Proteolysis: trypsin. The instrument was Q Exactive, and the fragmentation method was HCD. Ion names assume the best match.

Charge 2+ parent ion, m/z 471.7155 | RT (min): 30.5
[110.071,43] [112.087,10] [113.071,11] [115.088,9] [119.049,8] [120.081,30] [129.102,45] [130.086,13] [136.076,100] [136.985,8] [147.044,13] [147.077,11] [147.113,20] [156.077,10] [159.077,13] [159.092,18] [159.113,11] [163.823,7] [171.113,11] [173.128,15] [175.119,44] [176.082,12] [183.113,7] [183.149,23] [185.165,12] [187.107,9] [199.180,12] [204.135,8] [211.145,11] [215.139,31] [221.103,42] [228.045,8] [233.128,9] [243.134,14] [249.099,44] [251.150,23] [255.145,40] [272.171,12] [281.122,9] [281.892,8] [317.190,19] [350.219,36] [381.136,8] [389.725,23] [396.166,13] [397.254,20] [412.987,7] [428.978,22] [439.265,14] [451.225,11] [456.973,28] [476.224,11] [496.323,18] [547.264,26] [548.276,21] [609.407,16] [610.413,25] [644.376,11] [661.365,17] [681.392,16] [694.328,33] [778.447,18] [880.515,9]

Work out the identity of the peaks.
175.119 -> y1 +R | 476.224 -> y3 +WD | 547.264 -> y4 +A | 694.328 -> y5 +F | 249.099 -> b2 +(pyro)-QH | 396.166 -> b3 +F | 221.103 -> a2 | 110.071 -> imm. H | 112.087 -> imm. R-NH3 | 120.081 -> imm. F | 159.092 -> imm. W

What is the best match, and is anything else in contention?
(pyro)-QHFAWDR (90%)